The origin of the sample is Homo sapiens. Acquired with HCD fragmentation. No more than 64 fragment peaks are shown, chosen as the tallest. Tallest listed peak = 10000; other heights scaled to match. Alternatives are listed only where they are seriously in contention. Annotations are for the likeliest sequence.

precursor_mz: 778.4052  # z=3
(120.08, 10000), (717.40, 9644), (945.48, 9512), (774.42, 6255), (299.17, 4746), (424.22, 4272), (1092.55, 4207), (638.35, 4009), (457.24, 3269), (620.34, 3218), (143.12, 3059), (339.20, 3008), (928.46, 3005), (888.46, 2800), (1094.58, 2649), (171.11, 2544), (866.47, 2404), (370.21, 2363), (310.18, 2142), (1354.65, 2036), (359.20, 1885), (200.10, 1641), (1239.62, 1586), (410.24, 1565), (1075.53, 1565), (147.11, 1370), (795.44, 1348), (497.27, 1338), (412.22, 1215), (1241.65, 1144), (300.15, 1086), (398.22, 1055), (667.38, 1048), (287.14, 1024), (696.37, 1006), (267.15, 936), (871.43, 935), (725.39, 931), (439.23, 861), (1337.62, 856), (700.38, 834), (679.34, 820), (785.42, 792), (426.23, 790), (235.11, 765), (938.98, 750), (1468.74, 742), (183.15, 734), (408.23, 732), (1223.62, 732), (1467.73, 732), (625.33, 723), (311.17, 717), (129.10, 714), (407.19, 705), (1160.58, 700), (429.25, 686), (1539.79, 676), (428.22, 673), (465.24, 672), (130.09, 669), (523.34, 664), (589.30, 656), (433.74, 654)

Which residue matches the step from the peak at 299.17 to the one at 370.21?
Gap 71.04: alanine (A), residue mass 71.04.

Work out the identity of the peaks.
y1 +K (147.11); y2 +Y (310.18); y3 +N (424.22); y5 +PV (620.34); y6 +P (717.40); y6(2+) (359.20); y7 +G (774.42); y8 +N (888.46); y9 +G (945.48); y10 +F (1092.55); y11 +F (1239.62); y12 +D (1354.65); y13 +L (1467.73); y17(2+) (938.98); b2 +AV (171.11); b3 +Q (299.17); b4 +A (370.21); b5 +S (457.24); b7 +PL (667.38); b8 +Q (795.44); b9 +A (866.47); b11 +LD (1094.58); b12 +F (1241.65); y1-18 (129.10); y1-17 (130.09); y3-17 (407.19); y6-17 (700.38); y8-17 (871.43); y9-17 (928.46); y10-17 (1075.53); y12-17 (1337.62); b5-18 (439.23); a2 (143.12); int QA (200.10); int QAS (287.14); int PVN (311.17); int PLQ (339.20); int PPVN (408.23); int PLQA (410.24); int SPLQ (426.23); int QALD (428.22); int PLQALD (638.35); Imm-F (120.08)

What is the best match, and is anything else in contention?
{"AVQASPLQALDFFGNGPPVNYK": "99%"}

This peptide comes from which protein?
Gamma-interferon-inducible lysosomal thiol reductase (IFI30, P13284), residues 23 to 44.

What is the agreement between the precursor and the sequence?
Error +3.7 ppm vs. calculated m/z 778.4023.

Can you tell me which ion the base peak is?
m/z 120.08 is Imm-F: the immonium ion of phenylalanine.